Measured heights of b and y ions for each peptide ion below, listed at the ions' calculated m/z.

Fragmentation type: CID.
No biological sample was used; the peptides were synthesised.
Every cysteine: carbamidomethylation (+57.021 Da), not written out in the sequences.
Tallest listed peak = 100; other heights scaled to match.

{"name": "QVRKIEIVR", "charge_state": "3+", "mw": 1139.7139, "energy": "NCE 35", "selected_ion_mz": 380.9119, "data": [[175.119, 33, "y1"], [192.621, 1, "b3^2"], [194.139, 2, "y3^2"], [228.134, 2, "b2"], [256.669, 5, "b4^2"], [258.661, 1, "y4^2"], [274.187, 30, "y2"], [313.211, 45, "b5^2"], [315.203, 45, "y5^2"], [379.250, 1, "y6^2"], [384.235, 2, "b3"], [387.271, 89, "y3"], [434.274, 2, "b7^2"], [457.301, 48, "y7^2"], [483.808, 7, "b8^2"], [506.835, 26, "y8^2"], [512.330, 51, "b4"], [516.314, 100, "y4"], [625.414, 7, "b5"], [629.398, 14, "y5"], [757.493, 1, "y6"]]}

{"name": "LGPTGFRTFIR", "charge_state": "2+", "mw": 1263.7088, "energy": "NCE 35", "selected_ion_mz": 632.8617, "data": [[268.166, 2, "b3"], [288.203, 6, "y2"], [346.714, 2, "y5^2"], [365.206, 1, "b7^2"], [369.213, 2, "b4"], [420.248, 3, "y6^2"], [426.235, 3, "b5"], [435.271, 11, "y3"], [448.759, 6, "y7^2"], [489.264, 5, "b9^2"], [499.283, 2, "y8^2"], [536.319, 43, "y4"], [545.806, 7, "b10^2"], [547.809, 44, "y9^2"], [573.303, 4, "b6"], [576.320, 42, "y10^2"], [692.420, 5, "y5"], [729.404, 20, "b7"], [830.452, 6, "b8"], [839.489, 2, "y6"], [896.510, 5, "y7"], [977.520, 25, "b9"], [997.558, 2, "y8"], [1090.604, 100, "b10"], [1094.611, 2, "y9"], [1151.632, 1, "y10"]]}

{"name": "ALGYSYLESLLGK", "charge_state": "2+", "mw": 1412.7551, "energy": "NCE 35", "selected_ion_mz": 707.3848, "data": [[204.134, 6, "y2"], [242.150, 9, "b3"], [317.218, 13, "y3"], [380.234, 1, "y7^2"], [405.213, 14, "b4"], [430.302, 10, "y4"], [461.766, 1, "y8^2"], [492.245, 8, "b5"], [505.282, 1, "y9^2"], [517.334, 32, "y5"], [615.324, 18, "y11^2"], [646.377, 36, "y6"], [655.309, 12, "b6"], [671.866, 10, "y12^2"], [759.461, 39, "y7"], [768.393, 12, "b7"], [897.435, 14, "b8"], [922.524, 43, "y8"], [984.467, 5, "b9"], [1009.556, 100, "y9"], [1097.551, 9, "b10"], [1172.620, 12, "y10"], [1210.635, 23, "b11"], [1229.641, 75, "y11"], [1267.657, 3, "b12"], [1342.725, 1, "y12"]]}

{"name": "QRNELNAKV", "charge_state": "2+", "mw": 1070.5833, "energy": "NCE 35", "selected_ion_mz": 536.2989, "data": [[216.134, 1, "y4^2"], [246.181, 6, "y2"], [264.630, 1, "b4^2"], [285.167, 1, "b2"], [317.218, 3, "y3"], [321.172, 1, "b5^2"], [337.198, 1, "y6^2"], [378.193, 2, "b6^2"], [394.219, 1, "y7^2"], [399.210, 1, "b3"], [413.712, 3, "b7^2"], [431.261, 2, "y4"], [472.270, 1, "y8^2"], [477.759, 16, "b8^2"], [528.253, 100, "b4"], [544.345, 2, "y5"], [641.337, 9, "b5"], [673.388, 1, "y6"], [755.379, 12, "b6"], [787.431, 1, "y7"], [826.417, 42, "b7"], [943.532, 1, "y8"], [954.512, 1, "b8"]]}

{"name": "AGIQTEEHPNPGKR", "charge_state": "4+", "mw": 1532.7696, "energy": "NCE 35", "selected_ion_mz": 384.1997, "data": [[129.066, 5, "b2"], [152.111, 1, "y2^2"], [175.119, 1, "y1"], [223.466, 1, "y6^3"], [229.148, 2, "y4^2"], [242.150, 15, "b3"], [269.152, 2, "y7^3"], [303.214, 1, "y2"], [312.167, 10, "y8^3"], [334.696, 13, "y6^2"], [355.181, 3, "y9^3"], [360.235, 1, "y3"], [370.208, 4, "b4"], [388.863, 5, "y10^3"], [403.225, 4, "y7^2"], [431.550, 100, "y11^3"], [433.704, 1, "b8^2"], [453.893, 1, "b13^3"], [457.288, 11, "y4"], [467.746, 11, "y8^2"], [469.244, 96, "y12^3"], [471.256, 2, "b5"], [482.230, 12, "b9^2"], [488.251, 66, "y13^3"], [532.268, 7, "y9^2"], [539.252, 1, "b10^2"], [571.331, 1, "y5"], [582.791, 23, "y10^2"], [587.778, 1, "b11^2"], [600.299, 1, "b6"], [646.821, 28, "y11^2"], [668.384, 2, "y6"], [729.341, 1, "b7"], [866.400, 1, "b8"]]}

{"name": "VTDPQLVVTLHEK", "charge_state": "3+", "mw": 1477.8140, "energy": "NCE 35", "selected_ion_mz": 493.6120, "data": [[147.113, 1, "y1"], [201.123, 7, "b2"], [207.111, 1, "y3^2"], [276.155, 1, "y2"], [314.177, 1, "y5^2"], [316.150, 2, "b3"], [363.711, 3, "y6^2"], [413.203, 3, "b4"], [413.214, 3, "y3"], [413.245, 3, "y7^2"], [469.787, 3, "y8^2"], [526.298, 1, "y4"], [533.816, 1, "y9^2"], [541.262, 1, "b5"], [582.343, 33, "y10^2"], [602.340, 4, "b11^2"], [627.346, 7, "y5"], [639.856, 100, "y11^2"], [654.346, 6, "b6"], [666.862, 2, "b12^2"], [690.380, 43, "y12^2"], [726.414, 6, "y6"], [753.414, 2, "b7"], [825.483, 2, "y7"], [852.483, 1, "b8"], [938.567, 1, "y8"], [1066.614, 1, "b10"], [1066.625, 1, "y9"], [1163.678, 1, "y10"], [1203.673, 1, "b11"]]}